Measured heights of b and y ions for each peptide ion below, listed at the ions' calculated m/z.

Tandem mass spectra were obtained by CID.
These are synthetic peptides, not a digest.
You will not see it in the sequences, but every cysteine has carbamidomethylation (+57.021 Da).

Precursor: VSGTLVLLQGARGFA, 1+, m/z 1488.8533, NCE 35
450.246:38 (y4)
458.261:19 (b5)
521.283:50 (y5)
557.329:31 (b6)
578.305:111 (y6)
670.413:86 (b7)
706.363:69 (y7)
783.497:94 (b8)
819.447:107 (y8)
911.556:53 (b9)
932.531:114 (y9)
968.578:46 (b10)
1031.600:127 (y10)
1039.615:54 (b11)
1144.684:206 (y11)
1195.716:999 (b12)
1245.731:78 (y12)
1252.737:259 (b13)
1302.753:232 (y13)
1389.785:84 (y14)
1399.806:928 (b14)

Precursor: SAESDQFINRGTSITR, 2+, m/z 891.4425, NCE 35
276.167:10 (y2)
288.119:7 (b3)
375.151:4 (b4)
389.251:9 (y3)
452.752:7 (y8++)
476.283:20 (y4)
490.178:6 (b5)
509.294:7 (y9++)
577.330:20 (y5)
582.828:37 (y10++)
603.281:9 (b11++)
618.237:16 (b6)
634.352:102 (y6)
646.857:999 (y11++)
653.805:7 (b12++)
697.321:8 (b13++)
704.371:38 (y12++)
747.887:234 (y13++)
753.863:14 (b14++)
765.305:18 (b7)
790.453:23 (y7)
804.387:29 (b15++)
812.408:45 (y14++)
878.389:21 (b8)
904.496:7 (y8)
992.432:2 (b9)
1017.580:15 (y9)
1148.533:60 (b10)
1164.648:9 (y10)
1205.555:16 (b11)
1292.707:1 (y11)
1306.602:19 (b12)
1393.634:19 (b13)
1407.734:2 (y12)
1494.766:2 (y13)
1506.718:28 (b14)
1607.766:48 (b15)

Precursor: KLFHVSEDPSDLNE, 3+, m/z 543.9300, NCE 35
195.131:1 (b3++)
242.186:2 (b2)
262.103:71 (y2)
313.195:7 (b5++)
356.711:7 (b6++)
375.187:18 (y3)
389.255:4 (b3)
421.232:10 (b7++)
478.745:109 (b8++)
490.214:15 (y4)
526.314:65 (b4)
527.272:29 (b9++)
570.788:94 (b10++)
577.246:2 (y5)
621.268:13 (y11++)
625.382:8 (b5)
628.301:406 (b11++)
674.299:18 (y6)
684.843:887 (b12++)
694.802:32 (y12++)
712.414:8 (b6)
741.865:999 (b13++)
751.344:66 (y13++)
789.326:2 (y7)
841.457:8 (b7)
918.369:1 (y8)
956.484:10 (b8)
1005.401:1 (y9)
1241.528:1 (y11)
1255.595:1 (b11)

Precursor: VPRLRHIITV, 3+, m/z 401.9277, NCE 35
118.086:21 (y1)
177.118:1 (b3++)
197.128:1 (b2)
219.134:258 (y2)
291.684:1 (y5++)
311.711:3 (b5++)
332.218:9 (y3)
380.240:52 (b6++)
426.277:1 (y7++)
436.783:99 (b7++)
445.302:1 (y4)
466.314:1 (b4)
493.325:999 (b8++)
543.848:581 (b9++)
552.854:56 (y9++)
582.361:1 (y5)
622.415:1 (b5)

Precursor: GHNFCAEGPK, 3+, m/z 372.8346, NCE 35
122.586:1 (y2++)
147.113:22 (y1)
151.097:1 (y3++)
155.069:6 (b3++)
195.088:14 (b2)
215.618:29 (y4++)
228.603:18 (b4++)
244.166:26 (y2)
251.137:91 (y5++)
301.187:342 (y3)
308.618:895 (b5++)
309.131:895 (b3)
331.152:186 (y6++)
344.137:605 (b6++)
404.687:51 (y7++)
408.658:234 (b7++)
430.230:490 (y4)
437.169:37 (b8++)
456.199:96 (b4)
461.708:7 (y8++)
485.695:44 (b9++)
501.267:999 (y5)
530.237:35 (y9++)
616.230:57 (b5)
661.297:35 (y6)
687.267:36 (b6)
816.309:1 (b7)
873.331:2 (b8)

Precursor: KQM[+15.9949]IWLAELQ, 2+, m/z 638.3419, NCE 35
257.161:7 (b2)
260.160:350 (y2)
352.183:4 (b5++)
389.203:145 (y3)
404.196:45 (b3)
408.725:7 (b6++)
444.244:30 (b7++)
460.240:300 (y4)
508.765:190 (b8++)
517.280:383 (b4)
565.307:531 (b9++)
573.324:364 (y5)
703.360:422 (b5)
759.404:374 (y6)
816.444:581 (b6)
872.488:68 (y7)
887.481:595 (b7)
1016.523:857 (b8)
1019.523:30 (y8)
1129.607:999 (b9)
1147.582:8 (y9)

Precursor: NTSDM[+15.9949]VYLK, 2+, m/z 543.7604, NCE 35
216.098:249 (b2)
260.197:68 (y2)
303.130:16 (b3)
392.699:4 (y6++)
418.157:25 (b4)
423.260:87 (y3)
436.215:33 (y7++)
486.739:175 (y8++)
522.329:66 (y4)
565.192:10 (b5)
664.261:33 (b6)
669.364:49 (y5)
784.391:172 (y6)
827.324:44 (b7)
871.423:999 (y7)
940.408:64 (b8)
972.471:10 (y8)

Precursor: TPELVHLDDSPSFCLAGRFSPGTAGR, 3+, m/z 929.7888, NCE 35
303.178:16 (y3)
323.169:2 (y7++)
328.150:27 (b3)
339.184:4 (b6++)
404.225:9 (y4)
441.234:47 (b4)
453.240:16 (b8++)
461.247:10 (y5)
503.265:48 (y10++)
538.783:18 (y11++)
540.303:59 (b5)
554.269:16 (b10++)
558.299:41 (y6)
595.325:14 (y12++)
602.796:20 (b11++)
645.331:41 (y7)
646.312:24 (b12++)
675.341:38 (y13++)
677.362:66 (b6)
748.875:42 (y14++)
790.446:117 (b7)
792.391:71 (y15++)
792.400:71 (y8)
840.917:182 (y16++)
856.403:30 (b15++)
884.433:924 (y17++)
891.922:48 (b16++)
905.473:176 (b8)
920.433:87 (b17++)
941.947:205 (y18++)
948.501:20 (y9)
998.483:32 (b18++)
999.460:473 (y19++)
1005.522:165 (y10)
1020.500:128 (b9)
1056.002:508 (y20++)
1072.017:37 (b19++)
1076.560:45 (y11)
1107.532:189 (b10)
1115.533:81 (b20++)
1124.532:999 (y21++)
1164.060:34 (b21++)
1174.066:318 (y22++)
1189.644:22 (y12)
1192.571:36 (b22++)
1204.584:22 (b11)
1230.608:156 (y23++)
1243.094:22 (b23++)
1278.613:18 (b24++)
1291.616:11 (b12)
1295.129:35 (y24++)
1307.124:51 (b25++)
1343.656:13 (y25++)
1438.685:7 (b13)
1496.743:1 (y14)
1583.775:4 (y15)
1598.716:3 (b14)
1680.828:1 (y16)
1711.800:2 (b15)
1767.859:8 (y17)
1839.858:2 (b17)